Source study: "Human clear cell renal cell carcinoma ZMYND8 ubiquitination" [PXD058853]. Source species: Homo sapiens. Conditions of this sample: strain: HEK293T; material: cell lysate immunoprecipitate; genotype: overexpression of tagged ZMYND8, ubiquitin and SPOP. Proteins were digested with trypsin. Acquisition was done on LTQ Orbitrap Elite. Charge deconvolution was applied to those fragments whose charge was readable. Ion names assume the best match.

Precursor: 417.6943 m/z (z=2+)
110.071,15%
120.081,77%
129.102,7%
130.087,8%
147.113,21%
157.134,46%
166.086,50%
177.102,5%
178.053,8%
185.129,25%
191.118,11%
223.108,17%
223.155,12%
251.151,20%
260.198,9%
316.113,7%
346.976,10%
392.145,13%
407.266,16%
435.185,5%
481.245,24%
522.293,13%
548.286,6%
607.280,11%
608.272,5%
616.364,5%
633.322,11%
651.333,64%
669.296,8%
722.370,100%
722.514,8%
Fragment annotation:
166.09 y1 +F
223.11 y2 +G
251.15 b2 +HI
481.25 b4 +TE
669.30 b6 +MG
223.16 a2
110.07 imm H
120.08 imm F
Proposed peptide: HITEMGF
Confidence: 95%
Mods: none
Chemical formula: C37H55N9O11S
Cleavages seen: 4 of 6
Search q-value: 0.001
Species: Homo sapiens
Neutral mass: 833.374 Da
Specificity: one end was not made by the enzyme
Residues the ladder does not order: H1-I2, T3-E4